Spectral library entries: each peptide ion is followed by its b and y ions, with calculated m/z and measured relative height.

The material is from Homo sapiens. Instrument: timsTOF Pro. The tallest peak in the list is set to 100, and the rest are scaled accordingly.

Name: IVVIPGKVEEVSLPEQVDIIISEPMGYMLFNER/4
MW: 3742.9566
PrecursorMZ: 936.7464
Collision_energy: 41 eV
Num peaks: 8
625.871 100 b_12++
678.357 23 y_5
966.538 59 b_18++
1029.482 44 y_8
1163.703 8 b_11
1257.575 35 y_10
1386.759 32 b_26++
1473.650 53 y_12

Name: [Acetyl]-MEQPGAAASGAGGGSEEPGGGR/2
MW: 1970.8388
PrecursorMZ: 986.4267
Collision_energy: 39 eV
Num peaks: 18
431.159 66 b_3
443.236 100 y_5
528.212 67 b_4
572.279 38 y_6
656.271 59 b_6
727.308 53 b_7
798.345 42 b_8
845.375 64 y_9
885.377 12 b_9
902.396 60 y_10
959.418 63 y_11
1030.455 67 y_12
1087.476 73 y_13
1174.508 50 y_14
1184.500 63 b_14
1245.545 37 y_15
1316.583 32 y_16
1541.694 9 y_19

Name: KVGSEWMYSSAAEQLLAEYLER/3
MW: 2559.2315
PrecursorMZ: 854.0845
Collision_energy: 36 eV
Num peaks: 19
344.177 80 b_6++
501.267 57 b_5
580.309 35 y_4
613.779 84 b_11++
632.333 32 y_10++
649.298 59 b_12++
687.346 68 b_6
709.352 89 y_5
713.819 92 b_13++
777.848 87 b_14++
780.389 81 y_6
818.387 44 b_7
834.390 34 b_15++
893.473 100 y_7
990.972 38 b_18++
1006.557 40 y_8
1155.514 75 b_10
1226.551 44 b_11
1263.658 31 y_10

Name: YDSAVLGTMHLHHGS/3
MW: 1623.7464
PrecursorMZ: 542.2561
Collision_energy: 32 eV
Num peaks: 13
279.098 59 b_2
300.130 30 y_3
366.130 61 b_3
409.690 100 y_7++
437.189 9 y_4
545.267 65 y_10++
550.273 61 y_5
649.319 65 b_6
687.332 64 y_6
818.373 47 y_7
919.420 42 y_8
976.442 55 y_9
1089.526 8 y_10

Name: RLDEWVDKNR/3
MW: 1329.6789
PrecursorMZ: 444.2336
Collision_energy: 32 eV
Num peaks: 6
385.219 100 b_3
417.257 79 y_3
514.262 94 b_4
532.284 73 y_4
631.352 60 y_5
700.341 98 b_5

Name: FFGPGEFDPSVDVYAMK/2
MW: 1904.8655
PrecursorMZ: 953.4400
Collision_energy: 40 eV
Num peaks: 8
352.166 73 b_3
726.349 63 y_6
897.378 40 b_8
912.450 21 y_8
1009.502 63 y_9
1394.626 15 b_13
1400.640 100 y_12
1457.662 10 y_13

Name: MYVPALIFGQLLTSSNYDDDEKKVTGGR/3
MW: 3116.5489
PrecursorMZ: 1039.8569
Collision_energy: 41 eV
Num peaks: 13
295.111 100 b_2
390.210 40 y_4
394.180 58 b_3
491.232 62 b_4
675.353 53 b_6
935.506 21 b_8
942.950 45 y_17++
1092.032 86 y_20++
1165.567 47 y_21++
1251.099 53 b_22++
1314.169 36 y_24++
1362.696 43 y_25++
1412.230 57 y_26++